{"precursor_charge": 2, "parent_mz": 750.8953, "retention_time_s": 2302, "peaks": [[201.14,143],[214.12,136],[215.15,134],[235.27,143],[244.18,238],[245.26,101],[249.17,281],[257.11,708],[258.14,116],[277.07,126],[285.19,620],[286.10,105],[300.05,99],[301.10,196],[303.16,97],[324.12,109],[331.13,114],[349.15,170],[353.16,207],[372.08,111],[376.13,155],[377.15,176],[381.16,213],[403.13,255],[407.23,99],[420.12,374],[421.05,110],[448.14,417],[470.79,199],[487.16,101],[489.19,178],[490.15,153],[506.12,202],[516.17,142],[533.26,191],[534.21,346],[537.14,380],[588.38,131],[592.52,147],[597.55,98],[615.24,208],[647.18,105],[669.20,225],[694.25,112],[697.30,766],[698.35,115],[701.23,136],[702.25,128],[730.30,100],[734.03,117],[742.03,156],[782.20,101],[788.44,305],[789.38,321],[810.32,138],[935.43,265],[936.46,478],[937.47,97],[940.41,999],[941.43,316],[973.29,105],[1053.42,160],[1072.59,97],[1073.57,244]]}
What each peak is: y2 (244.18); y3 (407.23); y5 (615.24); y6 (730.30); y8 (940.41); y8²⁺ (470.79); y9 (1053.42); b4 (285.19); b5 (448.14); a4 (257.11); a5 (420.12); a6 (533.26); precursor-H2O²⁺ (742.03); y8 13C (941.43)
Match: AGGVYIPIDAHYPK
How sure: 0.99
Calculated monoisotopic mass: 1499.7773 Da
Explained intensity: 35%
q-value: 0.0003
Measured neutral mass: 1499.776 Da
Residues the ladder does not order: A1-V4, P7-I8, A10-H11, P13-K14

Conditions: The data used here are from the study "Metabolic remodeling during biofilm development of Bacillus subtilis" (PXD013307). Species: Bacillus subtilis subsp. subtilis NCIB 3610 = ATCC 6051 = DSM 10. Experimental condition: strain: NCIB 3610; material: pellicle biofilm cells; time: 28 h. Cleavage enzyme: trypsin. Precursors were fragmented using HCD. Fragments were measured at unit resolution, so match them within 0.5 m/z.